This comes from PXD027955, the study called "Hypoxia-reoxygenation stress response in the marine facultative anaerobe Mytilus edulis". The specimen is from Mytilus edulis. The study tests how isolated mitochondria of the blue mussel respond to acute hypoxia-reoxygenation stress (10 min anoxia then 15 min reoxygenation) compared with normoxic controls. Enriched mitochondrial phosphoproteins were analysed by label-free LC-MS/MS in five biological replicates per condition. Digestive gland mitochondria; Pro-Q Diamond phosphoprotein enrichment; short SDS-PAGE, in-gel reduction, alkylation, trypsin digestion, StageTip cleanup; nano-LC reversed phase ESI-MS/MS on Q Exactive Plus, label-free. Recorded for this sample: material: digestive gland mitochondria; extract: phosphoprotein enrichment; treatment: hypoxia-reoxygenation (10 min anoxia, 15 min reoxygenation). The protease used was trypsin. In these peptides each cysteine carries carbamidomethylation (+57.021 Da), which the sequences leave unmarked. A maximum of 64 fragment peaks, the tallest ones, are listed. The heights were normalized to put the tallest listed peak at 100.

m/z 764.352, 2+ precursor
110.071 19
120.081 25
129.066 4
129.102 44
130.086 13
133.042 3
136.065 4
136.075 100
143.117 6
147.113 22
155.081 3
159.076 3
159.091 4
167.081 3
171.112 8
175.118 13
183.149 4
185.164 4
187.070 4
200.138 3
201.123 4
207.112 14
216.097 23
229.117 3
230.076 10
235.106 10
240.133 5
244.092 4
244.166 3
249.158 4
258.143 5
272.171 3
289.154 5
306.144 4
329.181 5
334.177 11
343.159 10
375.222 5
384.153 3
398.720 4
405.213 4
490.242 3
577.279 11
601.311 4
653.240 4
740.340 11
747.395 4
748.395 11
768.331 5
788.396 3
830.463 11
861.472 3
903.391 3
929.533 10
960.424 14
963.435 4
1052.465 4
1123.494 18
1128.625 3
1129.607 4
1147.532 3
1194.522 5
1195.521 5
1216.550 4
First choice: VAYAYGYYSDDLK, 0.99
Mods: none | Calculated mass: 1526.6929 Da | Matched intensity: 55% | Backbone bonds with an ion: 10 of 12 | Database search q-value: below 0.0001
Labelled peaks:
110.071 19 unassigned
120.081 25 unassigned
129.066 4 unassigned
129.102 44 y1-H2O+
130.086 13 y1-NH3+
133.042 3 unassigned
136.065 4 unassigned
136.075 100 Y immonium
143.117 6 a2+
147.113 22 y1+
155.081 3 unassigned
159.076 3 unassigned
159.091 4 unassigned
167.081 3 unassigned
171.112 8 b2+
175.118 13 unassigned
183.149 4 unassigned
185.164 4 unassigned
187.070 4 unassigned
200.138 3 unassigned
201.123 4 DL-CO internal
207.112 14 AY-CO internal
216.097 23 unassigned
229.117 3 DL internal
230.076 10 unassigned
235.106 10 AY internal
240.133 5 unassigned
244.092 4 unassigned
244.166 3 unassigned
249.158 4 unassigned
258.143 5 unassigned
272.171 3 unassigned
289.154 5 unassigned
306.144 4 AYA internal
329.181 5 unassigned
334.177 11 b3+
343.159 10 unassigned
375.222 5 y3+
384.153 3 YGY internal
398.720 4 unassigned
405.213 4 b4+
490.242 3 y4+
577.279 11 y5+
601.311 4 unassigned
653.240 4 unassigned
740.340 11 y6+
747.395 4 unassigned
748.395 11 unassigned
768.331 5 unassigned
788.396 3 unassigned
830.463 11 unassigned
861.472 3 unassigned
903.391 3 y7+
929.533 10 unassigned
960.424 14 y8+
963.435 4 unassigned
1052.465 4 unassigned
1123.494 18 y9+
1128.625 3 unassigned
1129.607 4 unassigned
1147.532 3 unassigned
1194.522 5 y10+
1195.521 5 y10+ M+1
1216.550 4 unassigned